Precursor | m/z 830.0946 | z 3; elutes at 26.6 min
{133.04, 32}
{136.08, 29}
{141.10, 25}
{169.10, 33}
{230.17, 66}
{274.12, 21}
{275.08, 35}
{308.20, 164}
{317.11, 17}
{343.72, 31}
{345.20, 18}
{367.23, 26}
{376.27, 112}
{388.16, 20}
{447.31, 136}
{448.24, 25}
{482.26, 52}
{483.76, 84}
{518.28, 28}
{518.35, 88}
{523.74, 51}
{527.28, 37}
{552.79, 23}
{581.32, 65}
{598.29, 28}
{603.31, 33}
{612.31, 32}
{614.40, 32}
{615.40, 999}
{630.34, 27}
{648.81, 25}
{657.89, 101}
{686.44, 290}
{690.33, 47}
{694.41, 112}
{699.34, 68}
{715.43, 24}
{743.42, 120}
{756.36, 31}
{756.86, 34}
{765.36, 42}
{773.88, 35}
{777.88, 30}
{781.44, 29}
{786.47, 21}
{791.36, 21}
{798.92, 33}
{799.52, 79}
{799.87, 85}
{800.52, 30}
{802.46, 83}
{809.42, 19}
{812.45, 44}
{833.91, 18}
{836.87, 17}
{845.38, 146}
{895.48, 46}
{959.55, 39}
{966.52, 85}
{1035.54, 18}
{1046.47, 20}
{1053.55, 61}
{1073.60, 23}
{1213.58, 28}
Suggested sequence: [TMT6plex]-HDVISNASC[Carbamidomethyl]TTNC[Carbamidomethyl]LAPAAK[TMT6plex]
How sure: confident, 99%
Theoretical neutral mass: 2487.2616 Da; Error: +0.2 ppm; Bond coverage: 17 of 18; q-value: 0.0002; Protein: Glyceraldehyde-3-phosphate dehydrogenase (gap, A0A6P1ZHM0); Residues: 142-160; Taxon: Oceanidesulfovibrio marinus
Annotation:
- immonium C(cam), 133.04
- int. AP-CO, 141.10
- int. AP, 169.10
- tag ion, 230.17
- int. C[Carbamidomethyl]L, 274.12
- int. NC[Carbamidomethyl], 275.08
- y4++, 308.20
- y5++, 343.72
- b1, 367.23
- y1, 376.27
- int. NC[Carbamidomethyl]L, 388.16
- y2, 447.31
- b6++, 448.24
- b2, 482.26
- b7++, 483.76
- b8-H2O++, 518.28
- y3, 518.35
- b8++, 527.28
- b3, 581.32
- b9-H2O++, 598.29
- y4, 615.40
- b10-H2O++, 648.81
- y5, 686.44
- b4, 694.41
- b11-H2O++, 699.34
- b12-H2O++, 756.36
- b12-H2O++ isotope, 756.86
- b12++, 765.36
- b5, 781.44
- y6, 799.52
- b13-NH3++, 836.87
- b13++, 845.38
- b6, 895.48
- y7, 959.55
- b7, 966.52
- b8-H2O, 1035.54
- b8, 1053.55
- y8, 1073.60
- b9, 1213.58

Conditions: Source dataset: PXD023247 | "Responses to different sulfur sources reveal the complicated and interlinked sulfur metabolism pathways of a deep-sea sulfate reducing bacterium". Species: Oceanidesulfovibrio marinus. Experimental condition: run type: fraction series; strain: CS1; material: cells. The proteins had been digested by trypsin. Spectra were acquired by HCD fragmentation; the instrument was Q Exactive Plus.